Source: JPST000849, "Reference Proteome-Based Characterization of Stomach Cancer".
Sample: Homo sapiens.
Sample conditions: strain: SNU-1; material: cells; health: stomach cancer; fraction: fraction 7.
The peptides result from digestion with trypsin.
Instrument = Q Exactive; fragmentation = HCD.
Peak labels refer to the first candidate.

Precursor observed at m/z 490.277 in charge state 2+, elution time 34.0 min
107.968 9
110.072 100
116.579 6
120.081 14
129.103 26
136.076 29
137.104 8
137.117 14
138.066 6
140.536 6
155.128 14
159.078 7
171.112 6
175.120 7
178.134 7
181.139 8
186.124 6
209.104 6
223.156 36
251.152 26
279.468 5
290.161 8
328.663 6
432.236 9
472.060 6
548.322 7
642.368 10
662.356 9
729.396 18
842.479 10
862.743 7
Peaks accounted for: 155.128 -> y1, 432.236 -> y3, 642.368 -> y5, 729.396 -> y6, 842.479 -> y7, 251.152 -> b2, 548.322 -> b5, 662.356 -> b6, 137.117 -> y1-H2O, 223.156 -> a2, 110.072 -> H immonium, 136.076 -> Y immonium
Best match: HLSPLNYK(+8)
Conf.: 99%
Mods: a heavy SILAC label on K8
Molecular formula: C39[13C]6H70N10[15N]2O12
Calculated monoisotopic mass: 978.5378 Da
Intensity explained: 65%
Bonds covered: 6 of 7
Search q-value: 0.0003
Source protein: Mechanosensitive cation channel TMEM63A (TMEM63A, O94886)
Position in protein: 722-729
Observed mass: 978.539 Da
Residues the ladder does not order: P4-L5